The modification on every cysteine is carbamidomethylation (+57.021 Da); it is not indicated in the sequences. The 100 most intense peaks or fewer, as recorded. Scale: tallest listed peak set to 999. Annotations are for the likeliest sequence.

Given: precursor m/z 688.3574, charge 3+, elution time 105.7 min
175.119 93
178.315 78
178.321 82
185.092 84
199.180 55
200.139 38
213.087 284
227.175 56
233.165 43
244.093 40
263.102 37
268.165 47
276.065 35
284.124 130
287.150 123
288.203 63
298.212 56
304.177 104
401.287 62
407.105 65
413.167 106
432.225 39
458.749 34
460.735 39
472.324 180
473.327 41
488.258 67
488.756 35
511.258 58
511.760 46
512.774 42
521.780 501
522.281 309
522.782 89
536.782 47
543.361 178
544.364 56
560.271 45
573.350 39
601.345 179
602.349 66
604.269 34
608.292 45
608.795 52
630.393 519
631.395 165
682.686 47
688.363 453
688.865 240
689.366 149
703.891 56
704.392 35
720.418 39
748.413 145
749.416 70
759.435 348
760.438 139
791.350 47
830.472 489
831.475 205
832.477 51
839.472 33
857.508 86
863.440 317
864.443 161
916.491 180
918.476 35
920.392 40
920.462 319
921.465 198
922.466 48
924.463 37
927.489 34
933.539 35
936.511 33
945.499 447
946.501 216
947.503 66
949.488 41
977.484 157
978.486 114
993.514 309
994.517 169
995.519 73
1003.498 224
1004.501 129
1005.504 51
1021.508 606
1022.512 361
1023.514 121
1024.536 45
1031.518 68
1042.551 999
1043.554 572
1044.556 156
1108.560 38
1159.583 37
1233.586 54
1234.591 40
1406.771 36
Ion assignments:
y1	175.119
y2	288.203
y3	401.287
y4	472.324
y5	543.361
y6	630.393
y7	759.435
y8	830.472
y9	945.499
y10	1042.551
y10++	521.780
b2	304.177
b4	488.258
b5	601.345
b6	748.413
b7	863.440
b7++	432.225
b8	920.462
b8++	460.735
b9	1021.508
b9++	511.258
b11	1233.586
y9-H2O	927.489
y10-H2O	1024.536
y10-H2O++	512.774
y18-H2O++	949.488
b2-NH3	287.150
b9-H2O	1003.498
b11-H2O++	608.292
a5	573.350
a6	720.418
a9	993.514
p-NH3+++	682.686
int. PS	185.092
int. IL-CO	199.180
int. PD	213.087
int. IL	227.175
int. FD	263.102
int. PDA	284.124
int. AIL	298.212
int. PDAE	413.167
int. PSLFD	560.271
y4 M+1	473.327
b9++ M+1	511.760
y10++ M+1	522.281
y10++ M+2	522.782
y5 M+1	544.364
b5 M+1	602.349
b11-H2O++ M+1	608.795
y6 M+1	631.395
b6 M+1	749.416
y7 M+1	760.438
y8 M+1	831.475
y8 M+2	832.477
b7 M+1	864.443
b8 M+1	921.465
b8 M+2	922.466
y9 M+1	946.501
y9 M+2	947.503
a9 M+1	994.517
a9 M+2	995.519
b9-H2O M+1	1004.501
b9-H2O M+2	1005.504
b9 M+1	1022.512
b9 M+2	1023.514
y10 M+1	1043.554
y10 M+2	1044.556
b11 M+1	1234.591
Candidate peptides: {"FRPSLFDGTPDAESAAILR": 0.99}
Modifications: none | Intensity explained: 82% | Order not shown by the fragments: F1-R2, P3-S4

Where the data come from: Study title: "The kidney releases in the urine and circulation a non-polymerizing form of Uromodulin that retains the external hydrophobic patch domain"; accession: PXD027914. Sample details: organism: Homo sapiens; method: Orbitrap Fusion Lumos, trypsin digest, EThcD. Digestion enzyme: trypsin. Fragmentation by HCD.